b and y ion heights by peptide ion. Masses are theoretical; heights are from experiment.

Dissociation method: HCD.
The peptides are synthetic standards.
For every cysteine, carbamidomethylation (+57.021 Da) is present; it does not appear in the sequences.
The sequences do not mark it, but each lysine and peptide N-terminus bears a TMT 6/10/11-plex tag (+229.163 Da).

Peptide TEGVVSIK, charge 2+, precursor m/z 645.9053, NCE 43
331.218	47	b(1)
376.276	100	y(1)
460.260	43	b(2)
489.360	28	y(2)
517.282	68	b(3)
576.392	55	y(3)
616.350	73	b(4)
675.460	27	y(4)
715.419	36	b(5)
802.451	30	b(6)
831.550	13	y(6)
915.535	5	b(7)
960.593	7	y(7)

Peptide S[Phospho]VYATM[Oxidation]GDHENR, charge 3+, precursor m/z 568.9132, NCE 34
175.119	56	y(1)
278.135	74	y(4)²⁺
289.162	53	y(2)
335.649	14	y(5)²⁺
364.160	40	y(6)²⁺
397.169	27	b(1)
418.204	44	y(3)
437.677	29	y(7)²⁺
488.201	27	y(8)²⁺
496.237	15	b(2)
523.720	9	y(9)²⁺
555.263	99	y(4)
605.251	4	y(10)²⁺
659.300	84	b(3)
670.290	18	y(5)
727.312	100	y(6)
730.337	56	b(4)
874.347	17	y(7)
975.395	6	y(8)

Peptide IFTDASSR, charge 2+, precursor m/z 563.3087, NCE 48
175.119	67	y(1)
262.151	11	y(2)
343.254	50	b(1)
349.183	8	y(3)
420.220	100	y(4)
490.323	22	b(2)
535.247	8	y(5)
591.370	10	b(3)
636.295	6	y(6)
706.397	67	b(4)
777.434	9	b(5)
783.363	12	y(7)
864.466	3	b(6)

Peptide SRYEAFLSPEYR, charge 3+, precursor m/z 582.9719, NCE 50
175.119	100	y(1)
237.155	31	b(2)²⁺
282.642	5	y(4)²⁺
317.202	18	b(1)
318.687	4	b(3)²⁺
326.158	1	y(5)²⁺
338.182	92	y(2)
383.208	52	b(4)²⁺
418.727	23	b(5)²⁺
467.225	11	y(3)
473.303	8	b(2)
492.261	29	b(6)²⁺
548.803	7	b(7)²⁺
564.278	23	y(4)
636.367	3	b(3)
651.310	21	y(5)
705.367	2	b(10)²⁺
764.394	11	y(6)
765.409	25	b(4)
836.446	15	b(5)
911.462	8	y(7)
982.499	8	y(8)
983.515	16	b(6)
1096.599	1	b(7)
1111.542	2	y(9)
1274.605	1	y(10)

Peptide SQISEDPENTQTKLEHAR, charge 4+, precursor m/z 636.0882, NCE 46
175.119	20	y(1)
246.156	6	y(2)
317.202	22	b(1)
383.215	18	y(3)
445.261	100	b(2)
491.803	4	y(6)²⁺
512.258	5	y(4)
542.327	8	y(7)²⁺
558.345	33	b(3)
606.357	5	y(8)²⁺
625.342	6	y(5)
645.377	17	b(4)
656.880	7	y(9)²⁺
713.902	11	y(10)²⁺
774.419	8	b(5)
778.423	5	y(11)²⁺
826.950	8	y(12)²⁺
889.446	21	b(6)
982.600	1	y(6)
1083.647	2	y(7)

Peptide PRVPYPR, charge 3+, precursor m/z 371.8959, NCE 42
136.589	1	y(2)²⁺
175.119	100	y(1)
242.166	92	b(2)²⁺
266.648	6	y(4)²⁺
272.172	70	y(2)
291.700	16	b(3)²⁺
340.226	18	b(4)²⁺
421.758	7	b(5)²⁺
435.235	25	y(3)
483.324	7	b(2)
532.288	97	y(4)
631.356	16	y(5)

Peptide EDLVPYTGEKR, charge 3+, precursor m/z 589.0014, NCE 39
175.119	33	y(1)
266.692	9	y(2)²⁺
331.213	6	y(3)²⁺
359.213	10	b(1)
410.248	2	y(5)²⁺
474.240	100	b(2)
532.377	7	y(2)
540.306	13	y(7)²⁺
587.324	53	b(3)
589.840	2	y(8)²⁺
686.392	28	b(4)
703.896	1	y(10)²⁺
718.441	2	y(4)
783.445	1	b(5)
795.943	3	b(10)²⁺
819.489	5	y(5)
982.552	3	y(6)
1079.605	22	y(7)
1178.673	2	y(8)